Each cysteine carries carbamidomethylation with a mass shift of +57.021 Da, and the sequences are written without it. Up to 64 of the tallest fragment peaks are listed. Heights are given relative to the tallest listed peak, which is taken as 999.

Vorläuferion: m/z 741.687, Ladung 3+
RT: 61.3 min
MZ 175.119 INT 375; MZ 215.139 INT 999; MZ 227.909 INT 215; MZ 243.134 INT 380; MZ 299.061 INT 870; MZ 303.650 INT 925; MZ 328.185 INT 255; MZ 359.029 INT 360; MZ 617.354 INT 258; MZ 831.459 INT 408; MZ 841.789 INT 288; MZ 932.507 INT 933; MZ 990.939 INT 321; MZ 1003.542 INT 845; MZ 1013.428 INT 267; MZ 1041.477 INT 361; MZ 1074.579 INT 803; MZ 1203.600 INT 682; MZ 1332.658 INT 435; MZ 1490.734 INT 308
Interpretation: IENDNFSAEEAATSQALKER
Conf.: 0.90
Formula: C92H147N27O37
Monoisotopic mass: 2222.0451 Da
Intensity explained: 53%
Bonds covered: 8 of 19
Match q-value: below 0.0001
From protein: GNAT family N-acetyltransferase (IGS65_000140, A0AAX1K2C2)
Protein's organism: Streptococcus mutans
Precursor neutral mass: 2222.039 Da
Peaks accounted for: 215.14 is a_2+, 932.51 is y_8+, 1003.54 is y_9+, 1074.58 is y_10+, 1332.66 is y_12+, 831.46 is y_7+, 243.13 is b_2+, 175.12 is y_1+, 1490.73 is y_14+

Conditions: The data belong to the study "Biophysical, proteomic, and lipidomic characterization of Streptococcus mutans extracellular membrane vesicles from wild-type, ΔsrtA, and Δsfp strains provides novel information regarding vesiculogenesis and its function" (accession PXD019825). Origin (species): Streptococcus mutans serotype C. The peptides come from proteins digested with trypsin. The experiment used Q Exactive HF as its mass spectrometer.